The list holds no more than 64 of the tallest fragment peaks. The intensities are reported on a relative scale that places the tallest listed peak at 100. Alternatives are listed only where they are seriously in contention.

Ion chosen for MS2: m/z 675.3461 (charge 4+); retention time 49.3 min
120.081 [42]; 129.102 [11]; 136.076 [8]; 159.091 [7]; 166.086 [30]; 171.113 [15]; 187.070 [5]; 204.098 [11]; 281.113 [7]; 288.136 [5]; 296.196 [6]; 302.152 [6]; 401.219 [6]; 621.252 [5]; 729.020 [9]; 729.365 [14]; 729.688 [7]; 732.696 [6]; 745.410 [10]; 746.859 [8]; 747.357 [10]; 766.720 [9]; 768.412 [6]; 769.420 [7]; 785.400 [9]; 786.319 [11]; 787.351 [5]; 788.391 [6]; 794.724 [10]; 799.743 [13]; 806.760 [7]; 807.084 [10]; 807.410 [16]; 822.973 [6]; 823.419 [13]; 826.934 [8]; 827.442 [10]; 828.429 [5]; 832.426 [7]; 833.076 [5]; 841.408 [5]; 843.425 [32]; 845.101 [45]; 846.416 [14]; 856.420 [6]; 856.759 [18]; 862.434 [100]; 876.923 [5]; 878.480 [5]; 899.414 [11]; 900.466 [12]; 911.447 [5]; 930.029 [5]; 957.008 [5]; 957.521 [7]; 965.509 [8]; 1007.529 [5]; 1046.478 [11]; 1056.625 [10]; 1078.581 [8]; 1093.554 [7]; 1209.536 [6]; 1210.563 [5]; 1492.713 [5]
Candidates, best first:
#1 IGMVIHQVEAKPSVYFIKFDDDF: confident
Modifications: none; Formula: C127H188N28O35S; Precursor mass error: +1.5 ppm; Matched intensity: 66%; Bond coverage: 16 of 22; Precursor neutral mass: 2697.355 Da; Order not shown by the fragments: H6-V8, P12-V14, K18-D20
Ion assignments: 862.43: y22^3; 845.10: b22^3; 120.08: F immonium; 843.43: y21^3; 166.09: y1; 171.11: b2; 846.42: y14^2; 799.74: y20^3; 900.47: b16^2; 1046.48: y8; 899.41: y7; 786.32: y6; 747.36: y12^2 13C; 745.41: b14^2; 827.44: b15^2 13C; 766.72: y19^3; 729.02: y18^3; 136.08: Y immonium; 826.93: b15^2; 746.86: y12^2; 1078.58: b10; 806.76: b21^3; 281.11: y2; 1209.54: y9; 401.22: b4; 768.41: b20^3; 302.15: b3; 288.14: int. GMV; 957.01: b17^2; 1492.71: y12; 878.48: b8; 1007.53: b9

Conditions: Recorded for this sample: run type: standard. The fragments were produced by HCD. Source: synthetic peptides.